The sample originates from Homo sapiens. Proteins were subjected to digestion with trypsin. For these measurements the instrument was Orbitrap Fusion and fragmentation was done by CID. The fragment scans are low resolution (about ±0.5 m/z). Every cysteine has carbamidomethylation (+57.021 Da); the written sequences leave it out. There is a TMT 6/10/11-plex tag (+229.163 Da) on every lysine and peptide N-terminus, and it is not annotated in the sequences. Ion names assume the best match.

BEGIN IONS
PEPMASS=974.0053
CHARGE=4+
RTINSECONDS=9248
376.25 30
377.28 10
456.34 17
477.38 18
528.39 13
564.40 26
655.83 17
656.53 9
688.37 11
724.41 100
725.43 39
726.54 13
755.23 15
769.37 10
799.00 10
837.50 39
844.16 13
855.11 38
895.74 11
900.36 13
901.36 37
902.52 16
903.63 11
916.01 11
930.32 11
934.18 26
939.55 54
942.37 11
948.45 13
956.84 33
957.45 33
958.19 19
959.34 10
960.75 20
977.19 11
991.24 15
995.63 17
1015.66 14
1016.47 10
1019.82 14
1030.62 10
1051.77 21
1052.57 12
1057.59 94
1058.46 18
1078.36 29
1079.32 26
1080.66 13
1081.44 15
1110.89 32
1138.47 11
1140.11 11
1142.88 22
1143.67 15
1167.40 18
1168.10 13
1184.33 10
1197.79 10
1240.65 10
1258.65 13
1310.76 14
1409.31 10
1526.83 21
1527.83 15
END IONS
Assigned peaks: 724.41 is y4 | 837.50 is y5 | 725.43 is y4 isotope | 957.45 is b15(2+) | 376.25 is y1 | 1078.36 is b17(2+) | 934.18 is y13(2+) | 564.40 is y3 | 1142.88 is b18(2+) | 1526.83 is b12 | 477.38 is y2 | 456.34 is b2 | 995.63 is b7 | 991.24 is y14(2+) | 1527.83 is b12 isotope | 1310.76 is b10 | 769.37 is b5 | 377.28 is y1 isotope | 1184.33 is y17(2+) | 1197.79 is b9
First choice: IIPTDIISDLSECLINQECEEILQICSTK (prob. 99%)
PTMs: only the fixed ones | Elemental formula: C161[13C]8H284N38[15N]2O57S3 | Mass error: -0.1 ppm | Share of listed intensity explained: 39% | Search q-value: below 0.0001 | Protein match: Antiviral innate immune response receptor RIG-I (RIGI, O95786) | Position in protein: 118-146 | Protein's organism: Homo sapiens | Neutral mass: 3891.992 Da | Residues whose order the peaks leave open: I1-I2, P3-D5, S8-D9, S11-E12, C13-I15, C19-Q24